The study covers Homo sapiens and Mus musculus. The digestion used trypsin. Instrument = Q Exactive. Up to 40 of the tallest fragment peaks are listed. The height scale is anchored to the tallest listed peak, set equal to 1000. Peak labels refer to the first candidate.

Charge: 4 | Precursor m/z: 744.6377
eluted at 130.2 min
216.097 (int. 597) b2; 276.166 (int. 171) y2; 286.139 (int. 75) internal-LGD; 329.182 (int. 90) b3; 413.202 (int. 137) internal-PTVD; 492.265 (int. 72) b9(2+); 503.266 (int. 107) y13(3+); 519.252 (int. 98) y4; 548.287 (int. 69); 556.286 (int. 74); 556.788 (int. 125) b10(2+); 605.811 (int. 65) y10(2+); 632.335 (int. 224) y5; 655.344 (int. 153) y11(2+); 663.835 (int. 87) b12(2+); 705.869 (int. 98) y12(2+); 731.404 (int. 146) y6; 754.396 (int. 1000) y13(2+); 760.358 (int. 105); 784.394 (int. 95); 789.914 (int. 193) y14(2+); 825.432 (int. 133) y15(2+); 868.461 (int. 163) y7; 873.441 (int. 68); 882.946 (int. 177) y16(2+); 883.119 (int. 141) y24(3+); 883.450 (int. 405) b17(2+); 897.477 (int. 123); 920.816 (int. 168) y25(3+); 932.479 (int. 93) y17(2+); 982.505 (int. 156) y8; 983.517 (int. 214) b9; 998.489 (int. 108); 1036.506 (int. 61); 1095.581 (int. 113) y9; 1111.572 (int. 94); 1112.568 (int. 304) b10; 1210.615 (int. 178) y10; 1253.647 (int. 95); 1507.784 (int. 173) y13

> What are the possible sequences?
SQLGDRLNVEVDAAPTVDLNHVLNETR (0.99)

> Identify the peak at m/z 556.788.
m/z 556.788 is assigned as b10(2+), that is, the first 10 residues (SQLGDRLNVE), charge 2+.

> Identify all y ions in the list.
y2, y4, y5, y6, y7, y8, y9, y10, y11, y12, y13, y14, y15, y16, y17, y24 and y25.

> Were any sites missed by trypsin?
The count is 1, after R6.